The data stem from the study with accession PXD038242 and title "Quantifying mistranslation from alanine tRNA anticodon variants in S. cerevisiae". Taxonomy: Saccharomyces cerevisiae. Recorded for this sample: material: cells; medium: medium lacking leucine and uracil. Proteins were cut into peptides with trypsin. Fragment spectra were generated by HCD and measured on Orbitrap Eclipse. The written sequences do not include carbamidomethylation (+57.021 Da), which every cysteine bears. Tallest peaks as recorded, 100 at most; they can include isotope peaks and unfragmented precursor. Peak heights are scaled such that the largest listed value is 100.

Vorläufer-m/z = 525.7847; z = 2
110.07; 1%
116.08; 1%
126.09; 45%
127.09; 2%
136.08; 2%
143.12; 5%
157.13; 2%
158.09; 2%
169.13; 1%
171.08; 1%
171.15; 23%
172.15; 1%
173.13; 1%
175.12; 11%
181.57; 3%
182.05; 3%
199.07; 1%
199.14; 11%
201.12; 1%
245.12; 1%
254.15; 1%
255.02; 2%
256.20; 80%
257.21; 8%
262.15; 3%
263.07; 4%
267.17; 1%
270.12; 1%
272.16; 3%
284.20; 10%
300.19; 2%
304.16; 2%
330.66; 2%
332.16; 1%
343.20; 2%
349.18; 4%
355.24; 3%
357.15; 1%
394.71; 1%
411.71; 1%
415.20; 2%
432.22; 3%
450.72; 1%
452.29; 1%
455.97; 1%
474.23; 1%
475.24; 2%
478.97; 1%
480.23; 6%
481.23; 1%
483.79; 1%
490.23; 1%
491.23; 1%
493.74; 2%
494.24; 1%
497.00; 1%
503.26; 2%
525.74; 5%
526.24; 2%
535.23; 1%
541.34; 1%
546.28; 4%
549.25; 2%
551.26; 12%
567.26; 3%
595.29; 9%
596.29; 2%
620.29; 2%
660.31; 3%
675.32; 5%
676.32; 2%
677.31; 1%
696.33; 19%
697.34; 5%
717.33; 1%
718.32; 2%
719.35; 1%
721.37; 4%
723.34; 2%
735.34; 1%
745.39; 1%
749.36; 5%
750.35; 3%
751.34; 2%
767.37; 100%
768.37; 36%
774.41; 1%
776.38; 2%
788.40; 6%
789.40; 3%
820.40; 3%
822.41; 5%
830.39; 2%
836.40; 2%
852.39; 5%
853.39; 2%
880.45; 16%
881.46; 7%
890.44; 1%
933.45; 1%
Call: K[Acetyl]IATYQER
Probability: 99%
Other possibilities: none found
Modifications: acetylation on K1
Error: +4.1 ppm
Observed mass: 1049.555 Da
Order not fixed by the main ion series: none
Labelled peaks: 175.12 y1, 304.16 y2, 432.22 y3, 595.29 y4, 696.33 y5, 767.37 y6, 880.45 y7, 284.20 b2, 355.24 b3, 158.09 y1-NH3, 415.20 y3-NH3, 749.36 y6-H2O, 267.17 b2-NH3, 143.12 a1, 256.20 a2, 126.09 imm K(ac)-NH3, 136.08 imm Y, 127.09 imm K(ac)-NH3 iso1, 257.21 a2 iso1, 596.29 y4 iso1, 697.34 y5 iso1, 768.37 y6 iso1, 881.46 y7 iso1